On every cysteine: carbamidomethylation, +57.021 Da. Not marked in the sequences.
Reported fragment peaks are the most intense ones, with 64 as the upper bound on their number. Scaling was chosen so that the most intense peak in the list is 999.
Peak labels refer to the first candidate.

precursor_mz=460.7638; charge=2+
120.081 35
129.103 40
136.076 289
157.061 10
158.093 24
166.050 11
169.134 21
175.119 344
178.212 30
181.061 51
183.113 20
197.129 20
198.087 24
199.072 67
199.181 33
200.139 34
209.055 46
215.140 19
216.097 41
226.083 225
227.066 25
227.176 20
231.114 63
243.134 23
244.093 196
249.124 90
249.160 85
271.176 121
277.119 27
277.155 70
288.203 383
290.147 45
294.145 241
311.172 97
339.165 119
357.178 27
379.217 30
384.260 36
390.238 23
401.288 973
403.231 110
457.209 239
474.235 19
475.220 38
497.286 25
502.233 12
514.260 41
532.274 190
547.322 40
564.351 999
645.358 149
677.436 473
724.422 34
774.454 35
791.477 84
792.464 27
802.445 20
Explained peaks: {"y4": 564.35, "y3": 401.29, "y5": 677.44, "y2": 288.20, "y1": 175.12, "immonium Y": 136.08, "b2-H2O": 226.08, "b2": 244.09, "y2-NH3": 271.18, "b3-H2O": 339.17, "int(LY-CO)": 249.16, "y6": 791.48, "int(LY)": 277.16, "a2": 216.10, "y4-NH3": 547.32, "y3-NH3": 384.26, "y6-NH3": 774.45, "int(II-CO)": 199.18, "b3": 357.18, "b2-NH3": 227.07, "y1-NH3": 158.09, "int(LYI)": 390.24, "int(II)": 227.18, "b4-H2O": 502.23}
Putative peptide: ENLYIIR
Confidence in the match: 99%
Other contenders: none close
Modifications: none
Molecular formula: C42H69N11O12
Theoretical neutral mass: 919.5127 Da
Bond coverage: 6 of 6
Residues whose order the peaks leave open: none

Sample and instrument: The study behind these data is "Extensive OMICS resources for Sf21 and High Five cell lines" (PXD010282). Organisms in this study: Spodoptera frugiperda and Trichoplusia ni. Conditions of this sample: strain: High Five; material: cells; extract: tryptic peptides, high pH reversed-phase prefractionated; method: MaxQuant Andromeda peak list, HCD FTMS. Digested with trypsin. These are deconvoluted peaks, so an ion of higher charge, the precursor included, can appear at its 1+ m/z.